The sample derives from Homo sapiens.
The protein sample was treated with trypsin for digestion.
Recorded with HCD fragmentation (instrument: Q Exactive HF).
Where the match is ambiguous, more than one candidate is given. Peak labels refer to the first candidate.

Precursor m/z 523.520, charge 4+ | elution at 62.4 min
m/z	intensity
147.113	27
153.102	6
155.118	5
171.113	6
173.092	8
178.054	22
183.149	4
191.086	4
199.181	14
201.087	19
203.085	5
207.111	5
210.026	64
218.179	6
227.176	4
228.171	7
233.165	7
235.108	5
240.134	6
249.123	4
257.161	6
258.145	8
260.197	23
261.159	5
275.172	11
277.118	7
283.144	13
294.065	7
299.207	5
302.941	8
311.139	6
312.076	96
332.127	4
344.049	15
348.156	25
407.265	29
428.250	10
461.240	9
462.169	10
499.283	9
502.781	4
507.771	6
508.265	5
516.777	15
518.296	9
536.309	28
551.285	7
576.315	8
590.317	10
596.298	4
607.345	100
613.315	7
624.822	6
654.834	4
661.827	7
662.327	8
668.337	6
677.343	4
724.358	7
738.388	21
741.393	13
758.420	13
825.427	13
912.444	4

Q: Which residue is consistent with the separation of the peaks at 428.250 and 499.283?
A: Observed 71.033, residue mass 71.037, matched to alanine (A).

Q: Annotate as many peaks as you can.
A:
- y1, 147.113
- int VA, 171.113
- int AE-CO, 173.092
- int AE, 201.087
- int MA, 203.085
- int FS-CO, 207.111
- b2, 228.171
- int FL-CO, 233.165
- int FS, 235.108
- int EF-CO, 249.123
- int QK, 257.161
- y2, 260.197
- int FL, 261.159
- int EF, 277.118
- int YF-CO, 283.144
- b3, 299.207
- int YF, 311.139
- int MAE, 332.127
- int AEF, 348.156
- y3, 407.265
- b4, 428.250
- int AEFL, 461.240
- b5, 499.283
- b9-H2O²⁺, 507.771
- b9-NH3²⁺, 508.265
- b9²⁺, 516.777
- y4-H2O, 518.296
- y4, 536.309
- b10²⁺, 590.317
- b6-NH3, 596.298
- y5, 607.345
- b11-H2O²⁺, 624.822
- b12-H2O²⁺, 668.337
- b12²⁺, 677.343
- b7-NH3, 724.358
- y6, 738.388
- b7, 741.393
- y7, 825.427
- y8, 912.444

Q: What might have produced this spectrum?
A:
  KVAEANQKYFSSMAEFLK: 99%

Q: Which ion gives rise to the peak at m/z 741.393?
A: At m/z 741.393 the ion is b7, which denotes the first 7 residues (KVAEANQ), charge 1+.